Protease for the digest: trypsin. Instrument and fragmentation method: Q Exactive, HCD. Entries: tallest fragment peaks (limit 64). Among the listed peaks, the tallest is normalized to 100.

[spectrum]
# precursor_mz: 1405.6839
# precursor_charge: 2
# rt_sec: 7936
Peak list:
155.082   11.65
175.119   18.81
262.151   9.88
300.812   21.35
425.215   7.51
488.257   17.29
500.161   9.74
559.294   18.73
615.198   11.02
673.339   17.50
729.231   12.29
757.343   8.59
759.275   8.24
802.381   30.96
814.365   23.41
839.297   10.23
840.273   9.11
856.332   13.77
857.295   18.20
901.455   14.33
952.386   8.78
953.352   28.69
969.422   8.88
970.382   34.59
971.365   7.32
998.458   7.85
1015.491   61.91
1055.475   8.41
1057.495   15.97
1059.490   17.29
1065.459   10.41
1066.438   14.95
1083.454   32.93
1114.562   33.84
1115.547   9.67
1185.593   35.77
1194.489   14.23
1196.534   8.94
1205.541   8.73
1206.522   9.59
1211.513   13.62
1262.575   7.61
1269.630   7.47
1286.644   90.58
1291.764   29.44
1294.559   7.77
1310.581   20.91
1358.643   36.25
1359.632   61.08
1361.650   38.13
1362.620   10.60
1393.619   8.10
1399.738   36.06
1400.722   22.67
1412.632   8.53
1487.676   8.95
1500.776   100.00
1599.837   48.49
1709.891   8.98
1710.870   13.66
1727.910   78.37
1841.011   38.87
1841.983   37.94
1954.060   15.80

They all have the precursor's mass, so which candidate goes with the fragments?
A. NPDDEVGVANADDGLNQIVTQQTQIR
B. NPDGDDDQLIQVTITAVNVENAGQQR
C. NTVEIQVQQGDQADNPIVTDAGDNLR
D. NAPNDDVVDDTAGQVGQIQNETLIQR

Final answer: B, NPDGDDDQLIQVTITAVNVENAGQQR.

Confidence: 99%
Peak labels: 175.119 = y1, 488.257 = y4, 500.161 = internal PDGDD, 559.294 = y5, 673.339 = y6, 729.231 = b7, 802.381 = y7, 840.273 = b8-NH3, 857.295 = b8, 901.455 = y8, 953.352 = b9-NH3, 970.382 = b9, 998.458 = y9-NH3, 1015.491 = y9, 1065.459 = b10-H2O, 1066.438 = b10-NH3, 1083.454 = b10, 1114.562 = y10, 1185.593 = y11, 1194.489 = b11-NH3, 1211.513 = b11, 1269.630 = y12-NH3, 1286.644 = y12, 1310.581 = b12, 1393.619 = b13-H2O, 1399.738 = y13, 1500.776 = y14, 1599.837 = y15, 1709.891 = y16-H2O, 1710.870 = y16-NH3, 1727.910 = y16, 1841.011 = y17, 1954.060 = y18